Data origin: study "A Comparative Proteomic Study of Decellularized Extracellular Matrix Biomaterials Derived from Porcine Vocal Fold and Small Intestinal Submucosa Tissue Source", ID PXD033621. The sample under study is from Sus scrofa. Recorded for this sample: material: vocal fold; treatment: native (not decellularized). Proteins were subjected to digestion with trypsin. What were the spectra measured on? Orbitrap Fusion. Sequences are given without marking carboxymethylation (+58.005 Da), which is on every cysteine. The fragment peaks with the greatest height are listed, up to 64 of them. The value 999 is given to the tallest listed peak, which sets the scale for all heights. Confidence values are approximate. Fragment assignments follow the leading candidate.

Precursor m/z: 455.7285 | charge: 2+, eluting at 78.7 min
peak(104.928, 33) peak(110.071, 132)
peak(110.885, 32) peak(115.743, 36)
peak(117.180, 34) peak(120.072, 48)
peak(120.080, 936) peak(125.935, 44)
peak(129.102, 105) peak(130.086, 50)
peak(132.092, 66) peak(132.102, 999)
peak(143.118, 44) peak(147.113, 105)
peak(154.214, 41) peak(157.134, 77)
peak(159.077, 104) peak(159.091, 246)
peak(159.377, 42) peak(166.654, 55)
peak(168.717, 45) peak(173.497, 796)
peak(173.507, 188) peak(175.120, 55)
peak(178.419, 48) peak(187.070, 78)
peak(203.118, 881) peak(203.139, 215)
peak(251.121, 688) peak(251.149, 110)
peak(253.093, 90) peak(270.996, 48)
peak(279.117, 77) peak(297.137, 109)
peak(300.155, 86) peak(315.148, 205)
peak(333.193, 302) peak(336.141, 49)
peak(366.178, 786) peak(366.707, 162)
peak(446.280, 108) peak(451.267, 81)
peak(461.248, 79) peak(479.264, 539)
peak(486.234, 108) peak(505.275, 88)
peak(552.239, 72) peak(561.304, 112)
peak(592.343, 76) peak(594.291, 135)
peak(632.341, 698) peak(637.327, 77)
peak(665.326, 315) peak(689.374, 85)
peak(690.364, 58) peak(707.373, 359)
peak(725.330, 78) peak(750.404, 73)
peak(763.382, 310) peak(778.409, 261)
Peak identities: 147.113 y1, 333.193 y2, 446.280 y3, 561.304 y4, 632.341 y5, 763.382 y6, 279.117 b2, 129.102 y1-H2O, 130.086 y1-NH3, 251.121 a2, 300.155 internal ADL, 486.234 internal ADLW, 120.080 imm F, 159.091 imm W
Suggested sequence: FMADLWK (confidence 99%)
Modifications: none
Elemental formula: C44H63N9O10S
Monoisotopic mass: 909.4419 Da
Precursor error: +0.6 ppm
Cleavages seen: 6 of 6
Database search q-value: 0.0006
Measured neutral mass: 909.442 Da
Residues whose order the peaks leave open: none
Another precursor seems to contribute: IDHILDAL, charge 2, m/z 455.26; its peaks: 132.102 y1, 203.139 y2, 366.178 b3, 479.264 b4, 592.343 b5, 707.373 b6, 778.409 b7